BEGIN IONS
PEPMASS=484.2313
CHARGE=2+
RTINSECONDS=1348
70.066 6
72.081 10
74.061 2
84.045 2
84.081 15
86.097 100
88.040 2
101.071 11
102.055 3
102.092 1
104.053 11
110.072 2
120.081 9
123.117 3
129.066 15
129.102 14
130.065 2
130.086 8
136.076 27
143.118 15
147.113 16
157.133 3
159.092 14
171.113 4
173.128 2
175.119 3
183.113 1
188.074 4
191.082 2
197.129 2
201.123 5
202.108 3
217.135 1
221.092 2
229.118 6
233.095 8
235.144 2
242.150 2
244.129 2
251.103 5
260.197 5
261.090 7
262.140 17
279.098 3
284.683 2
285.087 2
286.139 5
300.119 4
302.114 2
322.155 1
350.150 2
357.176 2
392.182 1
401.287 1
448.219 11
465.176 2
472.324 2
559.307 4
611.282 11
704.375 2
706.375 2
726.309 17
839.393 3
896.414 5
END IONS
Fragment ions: y1+ +K = 147.113; y2+ +D = 262.140; y3+ +W = 448.219; y4+ +Y = 611.282; y5+ +D = 726.309; y6+ +L = 839.393; y7+ +G = 896.414; b2+ +AG = 129.066; b3+ +L = 242.150; b4+ +D = 357.176; y1-H2O+ = 129.102; y1-NH3+ = 130.086; y2-H2O+ = 244.129; a2+ = 101.071; int. GL-CO = 143.118; int. GL = 171.113; int. LD-CO = 201.123; int. LD = 229.118; int. DY-CO = 251.103; int. DY = 279.098; int. GLD = 286.139; int. WD = 302.114; int. YW-CO = 322.155; int. YW = 350.150; int. LDY = 392.182; int. DYW = 465.176; imm K-NH3 = 84.081; imm L/I = 86.097; imm D = 88.040; imm Y = 136.076; imm W = 159.092
Sequence: AGLDYWDK
Confidence: confident, 99%
Elemental formula: C45H62N10O14
Theoretical neutral mass: 966.4447 Da
Precursor neutral mass: 966.448 Da
Order not fixed by the main ion series: none

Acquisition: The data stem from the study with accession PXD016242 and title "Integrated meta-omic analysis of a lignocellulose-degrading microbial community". Protein digestion was performed with trypsin. MS/MS on Q Exactive, fragmentation by HCD.